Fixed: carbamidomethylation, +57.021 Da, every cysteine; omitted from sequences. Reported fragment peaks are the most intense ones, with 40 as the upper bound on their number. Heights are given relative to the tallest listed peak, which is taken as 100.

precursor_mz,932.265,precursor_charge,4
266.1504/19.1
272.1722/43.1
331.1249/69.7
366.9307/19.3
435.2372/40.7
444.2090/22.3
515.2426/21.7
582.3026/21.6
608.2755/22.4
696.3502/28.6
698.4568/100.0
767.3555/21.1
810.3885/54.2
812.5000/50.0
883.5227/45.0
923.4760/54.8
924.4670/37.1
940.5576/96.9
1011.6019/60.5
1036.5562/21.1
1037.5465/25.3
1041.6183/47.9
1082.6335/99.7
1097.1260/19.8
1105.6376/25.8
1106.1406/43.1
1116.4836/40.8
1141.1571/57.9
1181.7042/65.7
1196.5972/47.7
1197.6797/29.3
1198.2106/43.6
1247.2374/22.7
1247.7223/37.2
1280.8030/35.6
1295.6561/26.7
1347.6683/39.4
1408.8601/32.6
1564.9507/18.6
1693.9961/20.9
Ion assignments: 698.4568 = y6; 812.5000 = y7; 940.5576 = y9; 1011.6019 = y10; 1082.6335 = y11; 1181.7042 = y12; 1408.8601 = y14; 1564.9507 = y16; 1693.9961 = y17; 1041.6183 = y21++; 1105.6376 = y22++; 1141.1571 = y23++; 1247.2374 = y25++; 331.1249 = b3; 444.2090 = b4; 515.2426 = b5; 1097.1260 = y22-NH3++; 1116.4836 = b12-H2O; 1106.1406 = y22++ isotope
Best hit: TNDLAGDGTTTSVVLAQGFIAEGVKVVAAGANPVLITR (very likely)
Share of listed intensity explained: 56%
Neutral mass: 3725.031 Da

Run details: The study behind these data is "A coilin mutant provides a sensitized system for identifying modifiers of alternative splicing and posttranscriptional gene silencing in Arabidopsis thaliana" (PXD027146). Source species: Arabidopsis thaliana. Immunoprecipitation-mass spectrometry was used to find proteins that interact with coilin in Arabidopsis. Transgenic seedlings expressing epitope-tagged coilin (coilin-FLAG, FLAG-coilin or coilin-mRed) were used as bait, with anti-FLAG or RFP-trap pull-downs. Experimental condition: strain: Col-0; material: seedlings; time: 2 weeks old. Digestion protease: trypsin. Mass spectrometer: Q Exactive. Fragmentation method: HCD.